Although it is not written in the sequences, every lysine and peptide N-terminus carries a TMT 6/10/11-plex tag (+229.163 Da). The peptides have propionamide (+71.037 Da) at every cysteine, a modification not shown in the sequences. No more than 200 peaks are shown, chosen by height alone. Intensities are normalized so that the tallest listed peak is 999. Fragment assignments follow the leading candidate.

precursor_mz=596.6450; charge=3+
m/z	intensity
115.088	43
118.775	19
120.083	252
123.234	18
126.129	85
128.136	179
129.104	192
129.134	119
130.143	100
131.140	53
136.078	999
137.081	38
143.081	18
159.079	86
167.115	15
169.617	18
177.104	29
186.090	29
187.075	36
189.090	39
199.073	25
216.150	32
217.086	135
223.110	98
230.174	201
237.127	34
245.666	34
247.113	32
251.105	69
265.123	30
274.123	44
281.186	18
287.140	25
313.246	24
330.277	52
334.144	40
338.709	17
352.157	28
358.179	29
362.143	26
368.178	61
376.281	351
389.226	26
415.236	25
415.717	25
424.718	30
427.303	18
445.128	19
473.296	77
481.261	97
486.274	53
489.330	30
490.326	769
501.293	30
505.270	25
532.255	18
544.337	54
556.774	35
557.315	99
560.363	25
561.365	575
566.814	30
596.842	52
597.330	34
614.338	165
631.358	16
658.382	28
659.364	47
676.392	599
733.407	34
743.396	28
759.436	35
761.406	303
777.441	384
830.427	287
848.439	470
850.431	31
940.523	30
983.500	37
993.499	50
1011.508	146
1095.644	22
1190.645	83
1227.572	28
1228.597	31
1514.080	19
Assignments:
- 376.281: y1 +K
- 490.326: y2 +N
- 245.666: y2++
- 561.365: y3 +A
- 281.186: y3++
- 676.392: y4 +D
- 777.441: y5 +T
- 389.226: y5++
- 940.523: y6 +Y
- 1011.508: b8
- 473.296: y2-NH3
- 544.337: y3-NH3
- 658.382: y4-H2O
- 659.364: y4-NH3
- 759.436: y5-H2O
- 505.270: y7-H2O++
- 993.499: b8-H2O
- 159.079: internal-DA-CO
- 186.090: internal-AN
- 187.075: internal-DA
- 189.090: internal-TD-CO
- 199.073: internal-TD-H2O
- 217.086: internal-TD
- 223.110: internal-SY-CO
- 237.127: internal-YT-CO
- 247.113: internal-YT-H2O
- 251.105: internal-SY
- 265.123: internal-YT
- 334.144: internal-SYT-H2O
- 352.157: internal-SYT
- 120.083: F immonium
- 136.078: Y immonium
- 230.174: intact tag
- 126.129: reporter ion
- 128.136: reporter ion
- 129.134: reporter ion
- 130.143: reporter ion
- 131.140: reporter ion
- 137.081: Y immonium isotope
Possible peptides:
- GQAAGFSYTDANK 90%
Chemical formula: C73[13C]8H124N18[15N]2O25
Bonds covered: 6 of 12
Species: Mus musculus

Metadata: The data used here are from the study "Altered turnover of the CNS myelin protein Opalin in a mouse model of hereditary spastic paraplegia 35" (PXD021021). Material from Mus musculus was analysed. The sample: material: brain myelin; mixed conditions: wild type and FA2H knockout at 6, 13 and 17 months. The protease used was trypsin. What were the spectra measured on? LTQ Orbitrap Velos. Note that fragments of known charge are reported as if singly charged.